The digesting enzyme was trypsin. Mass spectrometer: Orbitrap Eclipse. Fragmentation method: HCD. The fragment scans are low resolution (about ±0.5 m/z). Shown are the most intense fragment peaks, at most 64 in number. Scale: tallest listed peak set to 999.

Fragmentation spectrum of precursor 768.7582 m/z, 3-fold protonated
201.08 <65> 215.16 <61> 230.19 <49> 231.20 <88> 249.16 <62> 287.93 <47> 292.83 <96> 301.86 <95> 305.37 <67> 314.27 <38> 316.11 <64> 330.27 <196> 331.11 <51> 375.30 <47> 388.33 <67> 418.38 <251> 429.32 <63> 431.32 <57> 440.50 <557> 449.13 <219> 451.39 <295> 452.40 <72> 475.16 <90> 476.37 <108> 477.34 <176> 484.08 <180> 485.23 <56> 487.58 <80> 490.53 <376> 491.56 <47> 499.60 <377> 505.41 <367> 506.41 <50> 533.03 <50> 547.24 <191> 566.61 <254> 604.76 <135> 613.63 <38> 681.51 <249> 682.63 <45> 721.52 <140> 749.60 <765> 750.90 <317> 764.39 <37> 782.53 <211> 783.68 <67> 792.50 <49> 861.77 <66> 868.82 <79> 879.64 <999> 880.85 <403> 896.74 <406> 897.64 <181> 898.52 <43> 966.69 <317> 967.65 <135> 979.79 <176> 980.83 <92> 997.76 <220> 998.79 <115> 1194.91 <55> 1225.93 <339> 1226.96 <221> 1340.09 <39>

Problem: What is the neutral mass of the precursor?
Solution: 2303.253 Da, the result of (m/z minus 1.00728) times 3.

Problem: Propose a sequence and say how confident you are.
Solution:
- (+304.21)-LSPFFTLDLSPTDDK(+304.21), very strong, 99%

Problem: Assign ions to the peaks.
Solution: y1 +K(+304.21) 451.39 | y2 +D 566.61 | y3 +D 681.51 | y4 +T 782.53 | y5 +P 879.64 | y5^2 440.50 | y6 +S 966.69 | y6^2 484.08 | y8 +DL 1194.91 | b1 +(+304.21)-L 418.38 | b2 +S 505.41 | b3^2 +P 301.86 | b4 +F 749.60 | b5 +F 896.74 | b5^2 449.13 | b6 +T 997.76 | b6^2 499.60 | b8 +LD 1225.93 | b8^2 613.63 | b2-18 487.58 | b6-18 979.79 | b7-18^2 547.24 | b8-18^2 604.76 | a2 477.34 | a4 721.52 | y1 isotope 452.40 | b2 isotope 506.41 | y3 isotope 682.63 | y4 isotope 783.68 | b5 isotope 897.64 | y6 isotope 967.65 | b6-18 isotope 980.83 | b6 isotope 998.79 | b8 isotope 1226.96